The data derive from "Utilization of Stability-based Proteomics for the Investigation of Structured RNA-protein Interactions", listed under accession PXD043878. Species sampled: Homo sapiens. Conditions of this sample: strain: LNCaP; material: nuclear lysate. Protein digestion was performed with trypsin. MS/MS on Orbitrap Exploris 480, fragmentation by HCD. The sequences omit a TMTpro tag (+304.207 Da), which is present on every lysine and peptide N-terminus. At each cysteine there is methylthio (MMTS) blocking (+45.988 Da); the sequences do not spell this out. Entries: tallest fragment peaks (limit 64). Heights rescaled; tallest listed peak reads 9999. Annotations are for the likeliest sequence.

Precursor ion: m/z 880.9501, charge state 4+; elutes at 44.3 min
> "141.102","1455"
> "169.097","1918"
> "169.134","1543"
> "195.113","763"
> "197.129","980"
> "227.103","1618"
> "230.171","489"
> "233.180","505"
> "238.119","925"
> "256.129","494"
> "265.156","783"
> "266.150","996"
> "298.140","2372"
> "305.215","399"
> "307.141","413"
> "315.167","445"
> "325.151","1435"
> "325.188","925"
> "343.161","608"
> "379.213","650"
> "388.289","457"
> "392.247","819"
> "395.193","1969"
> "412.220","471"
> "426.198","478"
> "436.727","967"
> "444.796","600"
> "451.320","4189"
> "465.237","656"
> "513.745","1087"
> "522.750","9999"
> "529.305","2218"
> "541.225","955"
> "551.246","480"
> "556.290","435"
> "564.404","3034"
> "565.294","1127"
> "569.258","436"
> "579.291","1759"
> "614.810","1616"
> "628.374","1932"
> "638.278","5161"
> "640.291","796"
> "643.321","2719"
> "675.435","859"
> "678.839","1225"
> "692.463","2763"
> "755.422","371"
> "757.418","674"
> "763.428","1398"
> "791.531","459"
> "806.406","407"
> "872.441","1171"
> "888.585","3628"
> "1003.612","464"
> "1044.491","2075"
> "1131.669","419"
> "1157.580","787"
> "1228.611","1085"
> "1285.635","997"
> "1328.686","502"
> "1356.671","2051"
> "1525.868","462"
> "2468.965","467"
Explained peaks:
- y1, 451.320
- y2, 564.404
- y3, 692.463
- y4, 791.531
- y5, 888.585
- y5++, 444.796
- y6, 1003.612
- y7, 1131.669
- y11, 1525.868
- y11++, 763.428
- b1, 392.247
- b2, 529.305
- b2++, 265.156
- b3, 628.374
- b4, 757.418
- b4++, 379.213
- b5, 872.441
- b5++, 436.727
- b6++, 465.237
- b7, 1044.491
- b7++, 522.750
- b8, 1157.580
- b8++, 579.291
- b9, 1228.611
- b9++, 614.810
- b10, 1285.635
- b10++, 643.321
- b11, 1356.671
- b11++, 678.839
- b14++, 806.406
- y3-NH3, 675.435
- b7-H2O++, 513.745
- int(AP-CO), 141.102
- int(AP), 169.097
- int(PV-CO), 169.134
- int(PP), 195.113
- int(PV), 197.129
- int(PE), 227.103
- int(PAS-H2O), 238.119
- int(PAS), 256.129
- int(APP), 266.150
- int(PEA), 298.140
- int(PVQ), 325.188
- int(PASS), 343.161
- int(PEAP), 395.193
- int(PAEQ), 426.198
- int(PAEQD), 541.225
- int(PASSPE), 569.258
- int(PPAEQD), 638.278
- tag ion, 305.215
Leading candidate: SHVEDGDIAGAPASSPEAPPAEQDPVQLK (almost certain)
Molecular formula: C140[13C]14H244N36[15N]4O53
Share of listed intensity explained: 90%
Bond coverage: 20 of 28
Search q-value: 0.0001
From protein: Ribosome-binding protein 1 (RRBP1, Q9P2E9)
Observed mass: 3519.771 Da
Order not fixed by the main ion series: P12-S14, S15-A18, P19-E22